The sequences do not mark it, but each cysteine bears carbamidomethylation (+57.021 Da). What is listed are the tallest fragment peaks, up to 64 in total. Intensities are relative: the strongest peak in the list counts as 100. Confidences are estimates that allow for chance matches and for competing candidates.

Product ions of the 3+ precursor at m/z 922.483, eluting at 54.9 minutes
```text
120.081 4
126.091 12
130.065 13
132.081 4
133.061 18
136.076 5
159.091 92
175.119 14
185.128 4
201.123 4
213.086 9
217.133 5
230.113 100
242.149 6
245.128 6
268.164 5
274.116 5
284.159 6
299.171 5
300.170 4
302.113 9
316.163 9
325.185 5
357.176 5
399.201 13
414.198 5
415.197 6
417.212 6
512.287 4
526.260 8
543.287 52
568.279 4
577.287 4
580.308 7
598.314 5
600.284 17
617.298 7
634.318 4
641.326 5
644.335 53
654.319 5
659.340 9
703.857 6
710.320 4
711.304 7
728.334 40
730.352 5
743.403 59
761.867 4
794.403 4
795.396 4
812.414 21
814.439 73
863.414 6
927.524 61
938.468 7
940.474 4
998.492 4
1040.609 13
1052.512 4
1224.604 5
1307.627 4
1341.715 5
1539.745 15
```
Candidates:
  WGDAK[Acetyl]QPLNTATVDWLLAVTPAAER (confidence 0.70)
  [Acetyl]-WGDAKQPLNTATVDWLLAVTPAAER (confidence 0.25)
Positional isomers that this scan does not fully resolve.
From protein: Uncharacterized N-acetyltransferase SCO4186 (SCO4186, Q9K4F4)
Annotation (top candidate): K(ac)-NH3 immonium = 126.091, W immonium = 159.091, y1 = 175.119, int LA = 185.128, int TV = 201.123, int AK[Acetyl] = 242.149, int DW-CO = 274.116, int K[Acetyl]Q = 299.171, int WL = 300.170, int DW = 302.113, int PLN = 325.185, int DAK[Acetyl] = 357.176, int GDAK[Acetyl] = 414.198, int DWL = 415.197, y5-NH3 = 526.260, y5 = 543.287, b10-H2O++ = 568.279, b10++ = 577.287, int PLNTAT = 598.314, y6 = 644.335, b12-H2O++ = 654.319, b13-H2O++ = 703.857, b6-H2O = 710.320, b6-NH3 = 711.304, b6 = 728.334, y7 = 743.403, b14-NH3++ = 761.867, y8 = 814.439, b15++ = 863.414, y9 = 927.524, b8 = 938.468, y10 = 1040.609, b9 = 1052.512, b11 = 1224.604, b12-H2O = 1307.627, y12 = 1341.715, b14 = 1539.745

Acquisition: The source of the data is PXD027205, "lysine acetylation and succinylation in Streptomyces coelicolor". Sample source (organism): Streptomyces coelicolor. Experimental condition: strain: M145; material: mycelium cells; medium: TSB with 50 mM glucose; time: log phase, 2 days. The peptides result from digestion with trypsin. Instrument: Q Exactive HF-X, HCD.